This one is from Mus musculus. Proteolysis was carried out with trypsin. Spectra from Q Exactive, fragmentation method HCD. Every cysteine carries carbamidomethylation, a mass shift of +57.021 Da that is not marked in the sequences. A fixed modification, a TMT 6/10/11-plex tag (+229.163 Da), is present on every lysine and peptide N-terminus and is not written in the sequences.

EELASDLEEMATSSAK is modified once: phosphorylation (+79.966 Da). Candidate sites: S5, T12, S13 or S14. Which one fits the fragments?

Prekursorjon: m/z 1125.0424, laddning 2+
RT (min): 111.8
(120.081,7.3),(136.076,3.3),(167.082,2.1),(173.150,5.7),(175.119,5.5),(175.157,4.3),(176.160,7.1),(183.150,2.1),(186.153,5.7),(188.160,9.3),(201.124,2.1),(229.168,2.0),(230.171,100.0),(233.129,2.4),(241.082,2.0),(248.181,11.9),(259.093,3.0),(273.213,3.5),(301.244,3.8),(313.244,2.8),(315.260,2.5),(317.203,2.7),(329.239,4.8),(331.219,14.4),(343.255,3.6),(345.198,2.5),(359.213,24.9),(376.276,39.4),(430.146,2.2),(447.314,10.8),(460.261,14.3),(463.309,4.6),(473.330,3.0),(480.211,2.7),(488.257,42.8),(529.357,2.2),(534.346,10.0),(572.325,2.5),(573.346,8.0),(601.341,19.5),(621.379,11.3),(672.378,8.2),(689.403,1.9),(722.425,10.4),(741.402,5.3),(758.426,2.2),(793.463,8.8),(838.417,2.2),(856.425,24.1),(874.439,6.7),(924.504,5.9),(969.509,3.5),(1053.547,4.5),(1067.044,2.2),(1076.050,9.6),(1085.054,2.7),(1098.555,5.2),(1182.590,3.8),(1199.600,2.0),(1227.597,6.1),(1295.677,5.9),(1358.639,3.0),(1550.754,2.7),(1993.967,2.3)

The modification is located at S5, i.e. EELAS[Phospho]DLEEMATSSAK. When tested against y5 at 722.425, y6 at 793.463 and y10 at 1295.677, the placement at S5 holds and the placement at T12 does not. Take y4 at 621.379, y5 at 722.425 and y6 at 793.463: this evidence fits S5 and not S13. ion(s): y3 at 534.346, y4 at 621.379 and y5 at 722.425 | fits: S5 | does not fit: S14.

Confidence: high, 99%
Fragment ions: y1 +K 376.276, y2 +A 447.314, y3 +S 534.346, y4 +S 621.379, y5 +T 722.425, y6 +A 793.463, y7 +M 924.504, y8 +E 1053.547, y9 +E 1182.590, y10 +L 1295.677, b1 +E 359.213, b2 +E 488.257, b3 +L 601.341, b4 +A 672.378, y13-H3PO4 1550.754, b5-H3PO4 741.402, b6-H3PO4 856.425, b7-H3PO4 969.509, b8-H3PO4 1098.555, b9-H3PO4 1227.597, b10-H3PO4 1358.639, a1 331.219, a2 460.261, a3 573.346, p-H3PO4^2 1076.050, internal EE-H2O 241.082, internal EE 259.093, whole tag 230.171